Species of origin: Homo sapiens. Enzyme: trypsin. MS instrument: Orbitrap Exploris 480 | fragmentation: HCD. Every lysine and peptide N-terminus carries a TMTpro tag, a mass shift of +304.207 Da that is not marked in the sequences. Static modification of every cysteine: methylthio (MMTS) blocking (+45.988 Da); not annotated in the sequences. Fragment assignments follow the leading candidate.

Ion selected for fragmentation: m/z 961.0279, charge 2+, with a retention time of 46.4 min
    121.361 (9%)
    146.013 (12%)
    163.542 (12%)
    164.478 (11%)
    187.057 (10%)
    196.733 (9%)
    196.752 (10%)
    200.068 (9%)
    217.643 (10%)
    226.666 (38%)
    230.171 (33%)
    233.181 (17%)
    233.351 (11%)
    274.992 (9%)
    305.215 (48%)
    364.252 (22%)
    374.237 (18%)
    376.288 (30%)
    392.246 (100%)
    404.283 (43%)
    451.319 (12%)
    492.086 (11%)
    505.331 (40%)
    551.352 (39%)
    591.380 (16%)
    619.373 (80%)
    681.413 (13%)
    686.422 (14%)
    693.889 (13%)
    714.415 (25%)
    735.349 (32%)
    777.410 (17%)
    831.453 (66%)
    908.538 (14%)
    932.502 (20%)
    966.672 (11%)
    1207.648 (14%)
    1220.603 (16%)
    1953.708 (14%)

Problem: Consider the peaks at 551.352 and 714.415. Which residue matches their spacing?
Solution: Observed difference: 163.063. Matching residue: tyrosine (Y). Residue mass: 163.063.

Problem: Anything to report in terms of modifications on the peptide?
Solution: No modification to report.

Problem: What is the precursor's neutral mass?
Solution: 1920.041 Da, which is the difference m/z − 1.00728 multiplied by 2.

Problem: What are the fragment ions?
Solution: cleaved tag 305.215, a1 376.288, b1 404.283, y1 451.319, b2 551.352, y3 681.413, a3 686.422, b3 714.415, y6 908.538, y9 1207.648

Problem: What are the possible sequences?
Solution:
* VFYPSDGVATEK | 99%

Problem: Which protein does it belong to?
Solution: Transketolase (TKT, P29401), residues 445 to 456.